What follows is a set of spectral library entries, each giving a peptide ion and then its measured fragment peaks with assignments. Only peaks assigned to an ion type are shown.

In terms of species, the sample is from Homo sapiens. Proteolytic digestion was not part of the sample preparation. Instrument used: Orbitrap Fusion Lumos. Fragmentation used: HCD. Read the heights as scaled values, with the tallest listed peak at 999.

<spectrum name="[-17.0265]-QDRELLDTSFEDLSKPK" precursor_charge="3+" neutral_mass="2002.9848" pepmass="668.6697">
<productMz>120.081 129.102 199.072 201.123 216.134 226.154 229.118 244.165 277.118 372.261 399.720 459.292 477.729 482.260 512.244 572.377 625.294 687.404 710.382 738.379 798.439 816.447 853.405 936.441 954.454 963.515 1023.473 1041.484 1050.548</productMz>
<rel>988 999 137 203 235 90 112 349 92 125 105 178 97 103 173 202 530 525 96 445 151 575 826 148 210 408 360 443 243</rel>
<assignment>"immonium F" "y1-18" "a2" "internal LS" "internal SK" "y2-18" "internal LD" "y2" "internal FE" "y3" "y7-18^2+" "y4" "b8^2+" "y8^2+" "b9-18^2+" "y5" "b5" "y6" "a6" "b6" "y7-18" "y7" "b7" "b8-18" "b8" "y8" "b9-18" "b9" "y9"</assignment>
</spectrum>
How sure: very high, 99%

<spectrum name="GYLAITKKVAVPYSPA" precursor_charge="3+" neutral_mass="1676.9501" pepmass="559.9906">
<productMz>136.076 157.097 157.134 185.092 185.129 187.108 193.097 221.092 233.129 256.129 261.123 274.140 330.145 334.176 348.155 377.219 405.213 490.303 518.297 619.347 737.428 746.434 1144.710</productMz>
<rel>176 30 30 34 31 999 204 173 97 20 59 95 40 225 74 34 161 25 41 24 25 28 47</rel>
<assignment>"immonium Y" "internal SP-28" "internal LA-28" "internal SP" "internal LA" "y2" "a2" "b2" "internal PY-28" "y3-18" "internal PY" "y3" "internal PYS-18" "b3" "internal PYS" "a4" "b4" "a5" "b5" "b6" "b14-18^2+" "b14^2+" "b11"</assignment>
</spectrum>
How sure: very high, 99%